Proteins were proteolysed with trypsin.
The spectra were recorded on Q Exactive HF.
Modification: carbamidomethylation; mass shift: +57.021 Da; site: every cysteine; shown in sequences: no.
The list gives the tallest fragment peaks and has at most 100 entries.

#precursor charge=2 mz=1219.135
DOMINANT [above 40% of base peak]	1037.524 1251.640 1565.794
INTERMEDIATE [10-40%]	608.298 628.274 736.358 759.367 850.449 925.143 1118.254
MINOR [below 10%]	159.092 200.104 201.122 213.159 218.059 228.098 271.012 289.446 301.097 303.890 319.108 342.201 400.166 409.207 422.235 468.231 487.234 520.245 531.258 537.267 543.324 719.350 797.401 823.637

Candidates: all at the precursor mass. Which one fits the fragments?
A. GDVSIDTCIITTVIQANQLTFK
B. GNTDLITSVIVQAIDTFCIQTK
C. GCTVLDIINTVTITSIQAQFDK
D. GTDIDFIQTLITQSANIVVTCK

Answer: C, GCTVLDIINTVTITSIQAQFDK. For the b and y ions, the match counts are 0 for A, 0 for B, 11 for C and 0 for D.

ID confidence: 99%
Fragment matches: internal QA (200.104) | internal TV (201.122) | internal VL (213.159) | b2 (218.059) | b3-H2O (301.097) | b3 (319.108) | internal LDI (342.201) | b4-H2O (400.166) | y3 (409.207) | y4-NH3 (520.245) | b5 (531.258) | y4 (537.267) | y5 (608.298) | b6-H2O (628.274) | y6 (736.358) | b7 (759.367) | y9 (1037.524) | y11 (1251.640) | y14 (1565.794)